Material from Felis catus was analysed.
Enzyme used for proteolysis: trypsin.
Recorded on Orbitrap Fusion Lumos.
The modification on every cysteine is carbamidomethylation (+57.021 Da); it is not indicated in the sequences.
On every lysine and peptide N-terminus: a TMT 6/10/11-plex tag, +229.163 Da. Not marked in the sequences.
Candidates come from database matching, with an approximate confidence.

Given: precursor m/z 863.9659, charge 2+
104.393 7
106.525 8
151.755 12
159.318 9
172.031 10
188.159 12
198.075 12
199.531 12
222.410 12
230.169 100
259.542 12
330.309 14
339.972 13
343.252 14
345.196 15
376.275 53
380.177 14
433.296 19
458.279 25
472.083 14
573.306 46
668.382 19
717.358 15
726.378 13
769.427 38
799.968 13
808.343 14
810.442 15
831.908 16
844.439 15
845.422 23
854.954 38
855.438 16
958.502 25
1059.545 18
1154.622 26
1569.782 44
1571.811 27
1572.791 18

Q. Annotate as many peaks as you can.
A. intact tag at 230.169; b1 at 343.252; y1 at 376.275; b2 at 458.279; b3 at 573.306; y3 at 668.382; b5 at 717.358; y4 at 769.427; b6 at 845.422; parent-H2O++ at 854.954; b7 at 958.502; b8 at 1059.545; y8 at 1154.622

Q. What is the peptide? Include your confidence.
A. LN(+0.98)DGSQITYEK
Probability correct: 0.99

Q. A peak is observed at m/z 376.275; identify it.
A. The signal at m/z 376.275 corresponds to y1, namely the last residue (K), charge 1+.

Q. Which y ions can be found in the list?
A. y1, y3, y4 and y8.

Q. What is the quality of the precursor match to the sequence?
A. Compared with the calculated m/z (863.9668), the error amounts to -1.1 ppm.